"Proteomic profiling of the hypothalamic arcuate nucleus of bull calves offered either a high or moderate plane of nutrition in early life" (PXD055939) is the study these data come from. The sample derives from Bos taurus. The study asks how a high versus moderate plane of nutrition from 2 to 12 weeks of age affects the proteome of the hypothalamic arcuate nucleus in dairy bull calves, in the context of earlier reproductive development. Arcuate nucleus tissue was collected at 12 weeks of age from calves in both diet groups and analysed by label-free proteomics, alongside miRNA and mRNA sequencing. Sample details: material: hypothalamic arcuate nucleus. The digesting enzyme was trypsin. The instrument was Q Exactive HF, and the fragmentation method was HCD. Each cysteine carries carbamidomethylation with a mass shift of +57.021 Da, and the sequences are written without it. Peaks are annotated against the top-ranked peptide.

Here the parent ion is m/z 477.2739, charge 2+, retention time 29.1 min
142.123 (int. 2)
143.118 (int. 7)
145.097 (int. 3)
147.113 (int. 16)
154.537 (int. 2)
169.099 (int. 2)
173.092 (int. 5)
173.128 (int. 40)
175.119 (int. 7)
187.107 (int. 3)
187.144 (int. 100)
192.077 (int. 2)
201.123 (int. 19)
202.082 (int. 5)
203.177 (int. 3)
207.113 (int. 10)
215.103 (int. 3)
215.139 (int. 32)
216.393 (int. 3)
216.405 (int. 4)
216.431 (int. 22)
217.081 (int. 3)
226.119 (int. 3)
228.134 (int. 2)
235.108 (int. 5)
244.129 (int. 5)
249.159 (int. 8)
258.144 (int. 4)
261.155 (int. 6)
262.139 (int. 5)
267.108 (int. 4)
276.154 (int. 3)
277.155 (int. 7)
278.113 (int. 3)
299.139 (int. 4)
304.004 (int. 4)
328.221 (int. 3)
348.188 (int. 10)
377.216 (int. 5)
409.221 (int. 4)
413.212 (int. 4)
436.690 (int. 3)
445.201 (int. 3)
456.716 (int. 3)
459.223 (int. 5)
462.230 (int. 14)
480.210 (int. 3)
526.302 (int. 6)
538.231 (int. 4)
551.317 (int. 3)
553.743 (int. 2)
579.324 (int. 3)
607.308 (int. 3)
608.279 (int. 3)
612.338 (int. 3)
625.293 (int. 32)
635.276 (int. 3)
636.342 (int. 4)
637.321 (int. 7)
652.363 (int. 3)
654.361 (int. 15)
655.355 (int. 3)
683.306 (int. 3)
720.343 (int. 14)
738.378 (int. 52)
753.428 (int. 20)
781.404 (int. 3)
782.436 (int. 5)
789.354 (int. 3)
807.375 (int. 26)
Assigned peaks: 147.113 is y_1 | 276.154 is y_2 | 413.212 is y_3 | 526.302 is y_4 | 654.361 is y_5 | 753.428 is y_6 | 377.216 is y_6++ | 201.123 is b_2 | 258.144 is y_2-H2O | 636.342 is y_5-H2O | 637.321 is y_5-NH3 | 173.128 is a_2
Likeliest peptide: SLVQIHEK
Estimated probability: 65%
Alternative assignments: SIVQIHEK, probability 35%
Leucine and isoleucine cannot be told apart here.